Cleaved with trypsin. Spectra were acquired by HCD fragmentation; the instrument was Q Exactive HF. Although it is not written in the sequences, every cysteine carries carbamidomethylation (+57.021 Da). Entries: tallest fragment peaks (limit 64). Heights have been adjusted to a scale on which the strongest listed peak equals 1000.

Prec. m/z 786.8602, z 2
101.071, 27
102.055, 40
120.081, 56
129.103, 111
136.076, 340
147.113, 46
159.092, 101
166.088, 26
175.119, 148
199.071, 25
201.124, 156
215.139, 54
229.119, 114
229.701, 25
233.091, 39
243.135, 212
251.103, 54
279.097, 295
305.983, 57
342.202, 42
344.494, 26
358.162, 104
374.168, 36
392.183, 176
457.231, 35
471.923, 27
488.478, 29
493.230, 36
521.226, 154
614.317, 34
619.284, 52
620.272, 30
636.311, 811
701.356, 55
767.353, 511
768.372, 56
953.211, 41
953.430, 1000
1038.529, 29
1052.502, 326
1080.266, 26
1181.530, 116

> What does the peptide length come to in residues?
A total of 12 residues.

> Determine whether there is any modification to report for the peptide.
Modifications to report: none.

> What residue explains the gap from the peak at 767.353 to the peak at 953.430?
Peak-to-peak difference 186.077; matches tryptophan (W), residue mass 186.079.

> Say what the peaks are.
Imm-E at 102.055, Imm-Y at 136.076, Imm-W at 159.092, y1 at 175.119, int(DL-CO) at 201.124, int(LE-CO) at 215.139, int(DL) at 229.119, int(LE) at 243.135, a2 at 251.103, b2 at 279.097, int(LEV) at 342.202, int(DLE) at 358.162, b3-H2O at 374.168, b3 at 392.183, int(DLEV) at 457.231, a4 at 493.230, b4 at 521.226, y5-NH3 at 619.284, y5 at 636.311, y6 at 767.353, y7 at 953.430, y8 at 1052.502, y9 at 1181.530

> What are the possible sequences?
YDLEVWMPSYNR
Confidence in the match: almost certain

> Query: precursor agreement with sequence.
Calculated m/z 786.8612 implies an error of -1.3 ppm.

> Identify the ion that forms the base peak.
m/z 953.430 represents y7, namely the last 7 residues (WMPSYNR), charge 1+.

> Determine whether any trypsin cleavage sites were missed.
No missed sites.

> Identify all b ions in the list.
b2, b3 and b4.